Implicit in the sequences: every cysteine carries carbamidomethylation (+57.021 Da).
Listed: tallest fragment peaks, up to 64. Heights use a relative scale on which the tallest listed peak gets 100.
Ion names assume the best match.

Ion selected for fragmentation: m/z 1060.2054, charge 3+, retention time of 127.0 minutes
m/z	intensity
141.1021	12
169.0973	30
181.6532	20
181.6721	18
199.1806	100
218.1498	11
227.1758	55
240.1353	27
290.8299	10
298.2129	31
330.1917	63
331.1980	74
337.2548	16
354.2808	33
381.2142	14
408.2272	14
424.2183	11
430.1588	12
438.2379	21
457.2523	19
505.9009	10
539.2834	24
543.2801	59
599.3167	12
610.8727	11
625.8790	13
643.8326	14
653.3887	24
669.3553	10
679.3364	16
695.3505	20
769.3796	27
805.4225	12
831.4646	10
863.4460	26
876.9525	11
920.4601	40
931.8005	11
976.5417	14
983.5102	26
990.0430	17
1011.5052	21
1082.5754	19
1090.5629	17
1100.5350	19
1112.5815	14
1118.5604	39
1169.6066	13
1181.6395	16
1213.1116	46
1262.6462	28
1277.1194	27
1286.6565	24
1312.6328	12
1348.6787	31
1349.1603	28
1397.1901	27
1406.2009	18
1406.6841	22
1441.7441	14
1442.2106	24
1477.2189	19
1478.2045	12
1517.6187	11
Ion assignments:
y2 +AK: 218.1498
y3 +Y: 381.2142
y4 +G: 438.2379
y5 +T: 539.2834
y7 +TE: 769.3796
y9 +TI: 983.5102
y10 +V: 1082.5754
y11 +V: 1181.6395
b2 +II: 227.1758
b3 +A: 298.2129
a2: 199.1806
Top hit: IIAADGDVSDEDLIAREDVVVTITETGYAK, 90%
Calculated monoisotopic mass: 3177.5929 Da
Intensity explained: 23%
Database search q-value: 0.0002
Precursor neutral mass: 3177.594 Da
Stretches of unproven order: A4-V19, T22-I23, T24-E25, A29-K30

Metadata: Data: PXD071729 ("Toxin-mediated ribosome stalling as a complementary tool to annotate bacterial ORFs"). The sample was taken from Mycobacterium tuberculosis H37Rv. Proteins were proteolysed with trypsin. Acquisition was done on Orbitrap Eclipse.